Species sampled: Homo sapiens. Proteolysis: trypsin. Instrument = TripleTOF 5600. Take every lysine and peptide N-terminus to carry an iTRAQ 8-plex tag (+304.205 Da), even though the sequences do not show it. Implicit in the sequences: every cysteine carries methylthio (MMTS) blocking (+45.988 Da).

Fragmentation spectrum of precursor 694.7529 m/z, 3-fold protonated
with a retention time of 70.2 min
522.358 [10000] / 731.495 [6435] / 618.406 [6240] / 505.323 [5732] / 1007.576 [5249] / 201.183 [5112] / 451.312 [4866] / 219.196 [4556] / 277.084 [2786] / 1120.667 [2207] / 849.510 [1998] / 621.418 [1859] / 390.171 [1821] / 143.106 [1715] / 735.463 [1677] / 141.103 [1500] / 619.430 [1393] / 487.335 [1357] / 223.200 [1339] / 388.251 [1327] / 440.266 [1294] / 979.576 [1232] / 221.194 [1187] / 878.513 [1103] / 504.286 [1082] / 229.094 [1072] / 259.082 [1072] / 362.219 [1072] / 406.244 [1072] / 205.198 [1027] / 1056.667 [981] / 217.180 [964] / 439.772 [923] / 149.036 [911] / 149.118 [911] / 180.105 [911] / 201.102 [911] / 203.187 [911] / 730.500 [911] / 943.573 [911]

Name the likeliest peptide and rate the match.
#1 TVLIM[Oxidation]ELINNVAK 99%

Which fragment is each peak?
229.09 int(NN), 277.08 int(M[Oxidation]E), 390.17 int(IM[Oxidation]E), 451.31 y(1), 505.32 b(2), 522.36 y(2), 618.41 b(3), 621.42 y(3), 731.50 b(4), 735.46 y(4), 849.51 y(5), 943.57 b(6)-64, 979.58 a(6), 1007.58 b(6), 1120.67 b(7)

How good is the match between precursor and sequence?
The theoretical value, m/z 694.7533, yields a relative error of -0.5 ppm.

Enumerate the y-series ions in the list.
y1, y2, y3, y4 and y5.

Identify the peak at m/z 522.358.
Identity of m/z 522.358: y(2) - the last 2 residues (AK), charge 1+.

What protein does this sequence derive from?
ATP synthase F(1) complex subunit beta, mitochondrial (ATP5F1B, P06576), residues 213 to 225.